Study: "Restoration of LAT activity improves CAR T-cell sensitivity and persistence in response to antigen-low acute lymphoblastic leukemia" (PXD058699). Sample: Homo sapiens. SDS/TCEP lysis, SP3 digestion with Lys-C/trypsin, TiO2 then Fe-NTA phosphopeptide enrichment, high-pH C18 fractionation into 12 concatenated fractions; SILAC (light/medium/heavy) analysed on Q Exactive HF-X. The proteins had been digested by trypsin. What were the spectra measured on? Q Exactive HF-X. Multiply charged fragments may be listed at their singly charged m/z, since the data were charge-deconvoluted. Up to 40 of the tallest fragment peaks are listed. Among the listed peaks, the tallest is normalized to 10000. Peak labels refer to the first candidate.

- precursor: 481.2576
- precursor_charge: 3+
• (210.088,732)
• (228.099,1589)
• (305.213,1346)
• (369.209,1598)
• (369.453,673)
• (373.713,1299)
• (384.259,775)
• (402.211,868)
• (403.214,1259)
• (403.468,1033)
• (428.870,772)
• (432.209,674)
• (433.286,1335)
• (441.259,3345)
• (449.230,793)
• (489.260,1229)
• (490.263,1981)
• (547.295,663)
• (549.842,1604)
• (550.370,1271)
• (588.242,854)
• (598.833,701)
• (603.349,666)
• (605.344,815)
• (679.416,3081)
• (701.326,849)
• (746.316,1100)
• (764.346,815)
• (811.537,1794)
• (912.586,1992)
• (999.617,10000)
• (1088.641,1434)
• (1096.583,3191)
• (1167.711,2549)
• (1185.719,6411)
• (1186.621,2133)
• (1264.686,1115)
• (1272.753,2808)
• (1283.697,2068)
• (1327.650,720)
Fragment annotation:
598.833	y10²⁺
1283.697	y11
432.209	b5
550.370	y5-H3PO4
679.416	y6-H3PO4
811.537	y7-H3PO4
912.586	y8-H3PO4
999.617	y9-H3PO4
549.842	y10-H3PO4²⁺
1185.719	y11-H3PO4
1272.753	y12-H3PO4
228.099	b3-H2O
Best hit: ASSVSTK[Label:2H(4)]ES[Phospho]PAR[Label:13C(6)]K[Label:2H(4)] 0.99
Mods: a SILAC label on K7, phosphorylation on S9, a heavy SILAC label on R12 and a SILAC label on K13
Formula: C49[13C]6H91[2H]8N18O24P
Calculated mass: 1440.7521 Da
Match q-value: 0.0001
From protein: Treacle protein (TCOF1, Q13428)
Location: 225-237
Residues the ladder does not order: A1-S2, V4-S5, T6-K13